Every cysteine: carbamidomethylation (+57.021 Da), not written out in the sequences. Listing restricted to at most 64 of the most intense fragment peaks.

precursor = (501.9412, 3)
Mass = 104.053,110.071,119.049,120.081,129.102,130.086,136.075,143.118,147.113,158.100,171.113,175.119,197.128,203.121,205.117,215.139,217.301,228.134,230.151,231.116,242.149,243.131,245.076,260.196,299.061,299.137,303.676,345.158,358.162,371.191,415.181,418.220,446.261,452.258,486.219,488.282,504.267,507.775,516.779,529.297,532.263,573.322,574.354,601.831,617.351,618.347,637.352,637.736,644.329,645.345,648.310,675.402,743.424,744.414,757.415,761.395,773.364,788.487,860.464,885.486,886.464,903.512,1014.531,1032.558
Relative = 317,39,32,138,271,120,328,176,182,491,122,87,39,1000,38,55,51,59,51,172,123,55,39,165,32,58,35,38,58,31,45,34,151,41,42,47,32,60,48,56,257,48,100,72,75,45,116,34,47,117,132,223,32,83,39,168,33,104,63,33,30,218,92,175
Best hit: MVAGLEDITKGELK
How sure: 99%
Monoisotopic mass: 1502.8014 Da | Backbone bonds with an ion: 11 of 13 | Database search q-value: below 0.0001 | Precursor neutral mass: 1502.802 Da | Order taken from the database: M1-V2, G11-E12
Fragment ions:
y1 147.113
y2 260.196
y4 446.261
y5 574.354
y6 675.402
y7 788.487
y8 903.512
y8^2+ 452.258
y9 1032.558
y9^2+ 516.779
y10^2+ 573.322
y11^2+ 601.831
y12^2+ 637.352
b2 231.116
y1-18 129.102
y1-17 130.086
y9-18^2+ 507.775
a2 203.121
internal VA-28 143.118
internal VA 171.113
internal IT-18 197.128
internal IT 215.139
internal VAG 228.134
internal TK 230.151
internal AGL 242.149
internal LE 243.131
internal ED 245.076
internal LED 358.162
internal AGLE 371.191
internal GLED 415.181
Imm-M 104.053
Likely also present: RFNNIVICAIER (3+, m/z 502.28): y1 175.119, b3 418.220, y4 488.282, b4 532.263, b5 645.345, y5 648.310, b6 744.414, y6 761.395, y7 860.464

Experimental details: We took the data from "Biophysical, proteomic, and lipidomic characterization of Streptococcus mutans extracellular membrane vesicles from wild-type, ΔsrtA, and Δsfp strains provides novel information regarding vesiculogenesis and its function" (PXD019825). Derived from Streptococcus mutans serotype C. Sample conditions: material: cytoplasmic membrane; medium: Terleckyj defined medium; genotype: wild type. The proteins were cleaved with trypsin. Which instrument? Q Exactive HF.